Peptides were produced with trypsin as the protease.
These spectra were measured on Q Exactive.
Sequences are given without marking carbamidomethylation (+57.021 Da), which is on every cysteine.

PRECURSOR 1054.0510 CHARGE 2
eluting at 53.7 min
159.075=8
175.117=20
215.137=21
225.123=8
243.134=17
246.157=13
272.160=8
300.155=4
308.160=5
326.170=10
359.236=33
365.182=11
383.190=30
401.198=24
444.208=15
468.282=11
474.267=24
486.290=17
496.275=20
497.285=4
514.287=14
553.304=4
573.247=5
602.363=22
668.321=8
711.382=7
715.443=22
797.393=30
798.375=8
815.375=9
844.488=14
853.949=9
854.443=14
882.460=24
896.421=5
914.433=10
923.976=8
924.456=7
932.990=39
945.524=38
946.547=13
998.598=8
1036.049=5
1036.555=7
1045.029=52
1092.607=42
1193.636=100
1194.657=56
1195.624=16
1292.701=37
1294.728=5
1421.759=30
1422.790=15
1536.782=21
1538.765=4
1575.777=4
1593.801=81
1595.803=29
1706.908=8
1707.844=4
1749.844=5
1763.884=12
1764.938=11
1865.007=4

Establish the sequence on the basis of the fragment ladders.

At charge 2+, a precursor m/z of 1054.0510 gives a neutral mass of 2106.087 Da.

y series (read from the C-terminus; start 19.018, water plus a proton):
y1 175.117: +156.099 = R
y2 246.157: +71.040 = A
y3 359.236: +113.079 = L/I
y4 474.267: +115.031 = D
y5 602.363: +128.096 = K
y6 715.443: +113.080 = L/I
y7 844.488: +129.045 = E
y8 945.524: +101.036 = T
y9 1092.607: +147.083 = F
y10 1193.636: +101.029 = T
y11 1292.701: +99.065 = V
y12 1421.759: +129.058 = E
y13 1536.782: +115.023 = D
y14 1593.801: +57.019 = G
Intact peptide (MH+) less the final y ion: 513.29 = an unresolved gap

b series, read from the N-terminus, beginning at a proton (1.007):
b2 243.134: +242.127 = a gap that could be E + L/I, or K + N
b4 401.198: +158.064 = a gap that could be A + S, or G + T
b5 514.287: +113.089 = L/I
b? 815.375: +301.088 = a gap that could be D + W
b? 914.433: +99.058 = V

These singly charged ions give only part of the sequence: [242.127 Da][158.064 Da]LGDEVTFTELKDLAR. I and L are not distinguished.

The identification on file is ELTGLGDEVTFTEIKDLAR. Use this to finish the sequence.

EL weighs 242.127, for the gap of 242.127.
TG weighs 158.069, for the gap of 158.064.
Total: 2106.084 Da calculated, 2106.087 Da from the precursor.

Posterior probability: 99%
What each peak is: 159.075 = internal TG; 175.117 = y1; 215.137 = a2; 225.123 = b2-H2O; 243.134 = b2; 246.157 = y2; 272.160 = internal LTG; 300.155 = internal DLA; 326.170 = b3-H2O; 359.236 = y3; 383.190 = b4-H2O; 401.198 = b4; 474.267 = y4; 486.290 = a5; 496.275 = b5-H2O; 514.287 = b5; 553.304 = b6-H2O; 602.363 = y5; 668.321 = b7-H2O; 711.382 = y12 2+; 715.443 = y6; 815.375 = b8; 844.488 = y7; 853.949 = y15 2+; 882.460 = y16 2+; 896.421 = b9-H2O; 914.433 = b9; 923.976 = y17-H2O 2+; 924.456 = y17-NH3 2+; 932.990 = y17 2+; 945.524 = y8; 1045.029 = prec-H2O 2+; 1092.607 = y9; 1193.636 = y10; 1292.701 = y11; 1421.759 = y12; 1536.782 = y13; 1575.777 = y14-H2O; 1593.801 = y14; 1706.908 = y15; 1763.884 = y16